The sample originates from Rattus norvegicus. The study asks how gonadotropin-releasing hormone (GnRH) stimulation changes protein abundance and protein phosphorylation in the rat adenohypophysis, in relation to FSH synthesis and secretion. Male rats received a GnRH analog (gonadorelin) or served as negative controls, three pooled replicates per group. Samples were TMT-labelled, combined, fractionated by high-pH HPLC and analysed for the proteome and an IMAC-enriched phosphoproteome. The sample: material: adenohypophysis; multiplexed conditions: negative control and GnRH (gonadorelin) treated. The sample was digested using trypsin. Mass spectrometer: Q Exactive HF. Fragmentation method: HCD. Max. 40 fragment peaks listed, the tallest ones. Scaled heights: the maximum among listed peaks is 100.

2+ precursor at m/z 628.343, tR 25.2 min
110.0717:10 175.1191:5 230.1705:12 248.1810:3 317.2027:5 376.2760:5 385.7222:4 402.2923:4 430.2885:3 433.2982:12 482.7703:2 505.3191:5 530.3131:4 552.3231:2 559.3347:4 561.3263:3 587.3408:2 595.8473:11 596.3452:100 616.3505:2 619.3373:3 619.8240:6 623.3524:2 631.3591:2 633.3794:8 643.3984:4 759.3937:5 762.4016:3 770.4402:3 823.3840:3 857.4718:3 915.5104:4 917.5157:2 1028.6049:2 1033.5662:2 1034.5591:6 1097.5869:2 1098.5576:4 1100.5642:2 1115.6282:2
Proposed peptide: [+229.1629]-SIMM[+15.9949]DGK[+229.1629] (prob. 98%)
PTMs: a TMT 6/10/11-plex tag on the N-terminus, oxidation on M4 and a TMT 6/10/11-plex tag on K7 | Elemental formula: C47[13C]8H96N10[15N]2O16S2 | Calculated mass: 1254.6718 Da | Organism: Rattus norvegicus | Precursor neutral mass: 1254.671 Da
Labelled peaks:
376.2760,y1 +K[+229.1629]
433.2982,y2 +G
317.2027,b1 +[+229.1629]-S
430.2885,b2 +I
561.3263,b3 +M
823.3840,b5 +M[+15.9949]D
530.3131,y3-H2O
631.3591,y4-CH4SO
762.4016,y5-CH4SO
759.3937,b5-CH4SO
402.2923,a2
596.3452,parent-CH4SO++
619.3373,parent-H2O++
619.8240,parent-NH3++
230.1705,cleaved tag
Likely also present: [+229.1629]-NSVLQSGLSHQEK[+229.1629] (3+), giving y2 505.3191, y3 633.3794, b4 643.3984, y4 770.4402, y5 857.4718, b7 915.5104, b9 1115.6282